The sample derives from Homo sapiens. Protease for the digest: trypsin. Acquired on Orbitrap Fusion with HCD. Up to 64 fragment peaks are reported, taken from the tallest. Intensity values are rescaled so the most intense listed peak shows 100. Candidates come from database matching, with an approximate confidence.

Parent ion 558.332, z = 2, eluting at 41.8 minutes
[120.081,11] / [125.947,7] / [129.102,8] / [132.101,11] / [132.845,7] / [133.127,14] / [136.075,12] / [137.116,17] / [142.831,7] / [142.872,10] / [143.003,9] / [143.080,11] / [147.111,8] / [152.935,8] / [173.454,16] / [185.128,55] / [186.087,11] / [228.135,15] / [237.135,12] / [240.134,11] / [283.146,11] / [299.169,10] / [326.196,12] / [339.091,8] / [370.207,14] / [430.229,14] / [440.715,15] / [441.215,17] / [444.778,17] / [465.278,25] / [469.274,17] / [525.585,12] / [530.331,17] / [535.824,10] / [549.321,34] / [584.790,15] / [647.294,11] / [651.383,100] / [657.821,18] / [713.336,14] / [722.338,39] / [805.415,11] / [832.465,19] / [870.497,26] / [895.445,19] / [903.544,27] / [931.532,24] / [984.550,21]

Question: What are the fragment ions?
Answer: [(651.38, "y7"), (185.13, "y1"), (549.32, "precursor-H2O++"), (903.54, "a10"), (465.28, "b4"), (931.53, "b10"), (832.47, "b9"), (228.14, "b2"), (326.20, "y7++"), (299.17, "b3")]

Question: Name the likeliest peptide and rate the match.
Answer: LNAR[Label:13C(6)15N(4)]PGVGGVR[Label:13C(6)15N(4)]
Probability: 95%

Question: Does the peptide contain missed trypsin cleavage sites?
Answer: Zero.